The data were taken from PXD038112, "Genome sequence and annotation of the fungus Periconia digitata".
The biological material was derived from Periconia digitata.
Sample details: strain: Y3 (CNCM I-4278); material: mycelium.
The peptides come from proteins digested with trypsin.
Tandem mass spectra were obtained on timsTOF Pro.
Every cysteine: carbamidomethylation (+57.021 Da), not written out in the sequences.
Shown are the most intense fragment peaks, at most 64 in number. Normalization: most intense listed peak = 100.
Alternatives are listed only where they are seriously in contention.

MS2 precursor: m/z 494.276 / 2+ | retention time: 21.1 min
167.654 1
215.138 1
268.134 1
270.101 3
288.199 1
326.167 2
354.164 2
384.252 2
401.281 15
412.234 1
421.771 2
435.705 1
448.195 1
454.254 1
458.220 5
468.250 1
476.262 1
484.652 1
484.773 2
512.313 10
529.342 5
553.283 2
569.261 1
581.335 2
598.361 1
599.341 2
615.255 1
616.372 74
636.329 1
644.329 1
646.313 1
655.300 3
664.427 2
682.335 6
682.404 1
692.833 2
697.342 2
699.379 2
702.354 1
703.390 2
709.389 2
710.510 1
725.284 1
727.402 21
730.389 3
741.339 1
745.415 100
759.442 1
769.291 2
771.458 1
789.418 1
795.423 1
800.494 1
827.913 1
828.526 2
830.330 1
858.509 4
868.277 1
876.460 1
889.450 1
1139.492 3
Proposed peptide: EIESQLLR
Chance of being right: 0.99
PTMs: none | Elemental formula: C42H74N12O15 | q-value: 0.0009 | From protein: Actin-like ATPase domain-containing protein (PDIGIT_LOCUS13669, A0A9W4UPE7) | Location: 563-570 | Protein's organism: Periconia digitata
What each peak is: 215.138: a2 | 288.199: y2 | 354.164: b3-H2O | 384.252: y3-NH3 | 401.281: y3 | 458.220: IESQ internal | 512.313: y4-NH3 | 529.342: y4 | 569.261: b5-H2O | 598.361: y5-H2O | 599.341: y5-NH3 | 616.372: y5 | 682.335: b6-H2O | 727.402: y6-H2O | 745.415: y6 | 795.423: b7-H2O | 858.509: y7